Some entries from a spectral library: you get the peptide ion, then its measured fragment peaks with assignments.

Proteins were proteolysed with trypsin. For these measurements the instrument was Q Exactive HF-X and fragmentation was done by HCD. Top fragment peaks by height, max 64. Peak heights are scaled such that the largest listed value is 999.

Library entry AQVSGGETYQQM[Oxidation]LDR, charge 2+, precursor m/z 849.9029
129.1043 67
147.1144 52
166.0524 24
175.1217 149 y1
183.0795 190 b2-NH3
187.1103 49 int. VS
200.1060 999 b2
200.1403 22
216.9981 34
290.1493 64 y2
299.1759 182 b3
300.9508 45
312.0536 29
316.1190 31
317.2239 58
330.0652 25
331.1298 27 int. SGGE
368.1966 24 b4-H2O
385.0941 82
386.2079 42 b4
400.1061 28
403.1053 26
403.2385 56 y3
419.2705 21
422.1474 41
438.2387 28
446.2649 29
488.2904 52
531.9675 26
533.1481 23
550.2714 59 y4
589.1728 38
590.1656 101
604.2800 25
629.2964 30 b7
634.0412 40
678.3337 105 y5
700.8194 31 y12++
703.3606 26
741.8576 25
742.3849 24
750.3521 43 y13++
751.1341 32
805.3935 68
806.3943 139 y6
817.9138 26
818.4102 38
832.4539 43
840.9047 33 p-H2O++
905.4609 34 y7-CH4SO
969.4629 91 y7
1006.5026 57
1070.5103 137 y8
1192.5725 28 y10-CH4SO
1199.5482 53 y9
1249.6156 61
1250.5996 39
1256.5819 87 y10
1313.6016 160 y11
1336.6378 113 y12-CH4SO
1400.6344 308 y12
1435.7211 53
1436.6995 24
1499.6989 112 y13
Assignment confidence: very strong, 99%

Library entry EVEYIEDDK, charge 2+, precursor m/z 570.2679
102.0568 225 a1
114.1046 44
129.1042 101 y1-H2O
130.0520 22
130.0885 51 y1-NH3
136.0778 434 Imm-Y
138.0931 30
147.1150 121 y1
155.1202 30
156.1041 29
170.0626 25
183.1156 498
199.1834 159
201.1263 593 a2
208.1104 32
211.1109 242 b2-H2O
213.1627 34
226.1220 23
227.1787 40
228.1377 25
229.1218 149 b2
243.1376 35 int. IE
244.1732 140
244.2166 999
245.1729 55
247.1112 67
249.1635 59 int. YI-CO
262.1433 235 y2
265.1224 39 int. EY-CO
277.1604 32 int. YI
293.1175 70 int. EY
300.2076 27
310.1538 24 y5++
312.1616 31
340.1559 163 b3-H2O
357.2543 24
358.1670 63 b3
358.2518 49
377.1720 215 y3
384.6704 43
388.1907 37 int. EYI-H2O
394.1049 38
397.1849 47
406.2005 26 int. EYI
456.6994 26
457.2105 22
466.3447 24
473.1926 31 int. IEDD
475.2248 30
488.2054 158 y4-H2O
503.2198 48 b4-H2O
506.2164 425 y4
619.3022 388 y5
624.3092 28
782.3674 335 y6
825.3538 24
846.3864 29
847.3892 33
848.3904 74
880.4388 28
893.4009 112 y7-H2O
911.4101 338 y7
912.4002 203
913.3809 48
Assignment confidence: very strong, 99%

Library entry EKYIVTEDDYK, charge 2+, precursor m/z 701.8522
129.1043 309 y1-H2O
130.0885 38 y1-NH3
136.0769 37 Imm-Y
147.1151 139 y1
171.1154 72
175.1226 40
201.0902 67
201.1252 36
215.1424 61
222.1269 40
231.1010 355
240.1379 249 b2-H2O
242.1528 232
242.1884 43
243.1370 195
258.1480 70 b2
260.2007 580
272.1283 133
285.1964 81
310.1812 117 y2
313.1918 253
314.1693 41
326.1756 40
329.1504 101
353.1857 74
358.1668 60
371.1946 55
371.2399 143
372.1821 450
373.1789 61
385.2163 61
389.2454 219
396.2326 42
397.2150 95
403.2047 62 b3-H2O
414.2415 303
421.2138 114 b3
424.2253 146
442.2361 999
443.2492 177
460.2832 243
466.2724 95
471.2514 128
484.2832 64
510.2996 141
516.2886 39 b4-H2O
527.3273 275
531.3216 208
537.3138 77
540.2386 35 y4
555.3218 354
572.3656 44
659.3812 115
666.3948 38
683.4073 116
684.3940 53
685.3614 134
692.8461 55 p-H2O++
693.3577 38
770.3323 144 y6
869.4012 197 y7
923.9183 73
982.4866 131 y8
1145.5509 153 y9
Assignment confidence: very strong, 99%

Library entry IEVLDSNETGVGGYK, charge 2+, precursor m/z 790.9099
120.0829 59
129.1044 49 y1-H2O
130.0880 22 y1-NH3
136.0774 28 Imm-Y
147.1149 63 y1
157.1356 24
175.1213 19
183.1152 17
185.1678 116 int. VL-CO
197.1313 17
201.1264 60 int. EV-CO
213.1630 74 int. VL
214.1584 35
215.1423 300 a2
229.1221 90 int. EV
232.1443 17
242.1544 33
243.1376 999 b2
300.9224 22
310.1811 32 y2
313.1915 30
324.1966 19 b3-H2O
328.1915 62 int. VLD
342.2073 426 b3
361.2499 21
367.2031 34 y3
424.2255 192 y4
427.2999 29 a4
455.2952 22 b4
457.2367 26 int. EVLD
513.2499 24
523.2962 43 y5
561.3332 18
562.3395 41
570.3168 23 b5
580.3185 101 y6
620.3055 17 y12++
633.3508 47
669.8445 17 y13++
681.3678 121 y7
726.3834 25
768.9189 20
772.4276 32
773.4083 24
781.8951 50 p-H2O++
784.3835 37
784.7168 17
806.3985 22
810.4136 68 y8
921.4202 29
924.4538 86 y9
932.4659 29
994.4781 17
1011.4888 220 y10
1050.4863 24
1082.5081 19
1108.5060 33 y11-H2O
1109.4958 39 y11-NH3
1121.5082 25
1126.5166 432 y11
1222.5986 22
1239.6029 300 y12
1338.6729 160 y13
1467.7347 22
Assignment confidence: very strong, 99%